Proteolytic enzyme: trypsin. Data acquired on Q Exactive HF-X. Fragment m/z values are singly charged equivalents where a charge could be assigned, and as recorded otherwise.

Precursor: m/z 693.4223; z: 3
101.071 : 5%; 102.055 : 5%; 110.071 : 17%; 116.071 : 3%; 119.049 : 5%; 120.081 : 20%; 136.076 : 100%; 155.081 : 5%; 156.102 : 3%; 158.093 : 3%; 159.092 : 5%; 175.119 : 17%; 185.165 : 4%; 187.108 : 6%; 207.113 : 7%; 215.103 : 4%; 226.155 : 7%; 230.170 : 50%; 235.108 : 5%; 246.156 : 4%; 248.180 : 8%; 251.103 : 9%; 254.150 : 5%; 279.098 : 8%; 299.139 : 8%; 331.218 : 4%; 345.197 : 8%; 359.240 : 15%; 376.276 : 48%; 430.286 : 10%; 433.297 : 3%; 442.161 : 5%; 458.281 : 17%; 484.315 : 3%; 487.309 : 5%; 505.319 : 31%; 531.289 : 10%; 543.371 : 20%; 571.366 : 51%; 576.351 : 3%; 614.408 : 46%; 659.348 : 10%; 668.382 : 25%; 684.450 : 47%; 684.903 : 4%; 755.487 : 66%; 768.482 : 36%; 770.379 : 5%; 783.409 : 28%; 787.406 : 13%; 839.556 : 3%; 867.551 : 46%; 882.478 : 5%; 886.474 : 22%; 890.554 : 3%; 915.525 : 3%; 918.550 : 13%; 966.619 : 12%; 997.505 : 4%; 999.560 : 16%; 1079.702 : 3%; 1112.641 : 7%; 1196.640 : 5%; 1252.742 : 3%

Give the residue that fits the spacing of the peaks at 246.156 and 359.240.
The separation is 113.084, consistent with leucine or isoleucine (L/I) at residue mass 113.084.

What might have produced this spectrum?
(+229.16)-TVLAPGVVLIVQQGDLAR
Confidence: 99%
Could also be: none

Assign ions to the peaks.
175.119 y_1, 246.156 y_2, 359.240 y_3, 531.289 y_5, 659.348 y_6, 787.406 y_7, 886.474 y_8, 999.560 y_9, 1112.641 y_10, 331.218 b_1, 430.286 b_2, 543.371 b_3, 614.408 b_4, 768.482 b_6, 867.551 b_7, 966.619 b_8, 1079.702 b_9, 158.093 y_1-17, 770.379 y_7-17, 839.556 a_7, 254.150 internal PGV, 101.071 imm. Q, 230.170 whole tag

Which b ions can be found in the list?
b1, b2, b3, b4, b6, b7, b8 and b9.

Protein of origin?
Protein mono-ADP-ribosyltransferase PARP14 (PARP14, Q460N5), residues 796 to 813.

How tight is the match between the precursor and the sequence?
Error -0.5 ppm vs. calculated m/z 693.4227.

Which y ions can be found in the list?
y1, y2, y3, y5, y6, y7, y8, y9 and y10.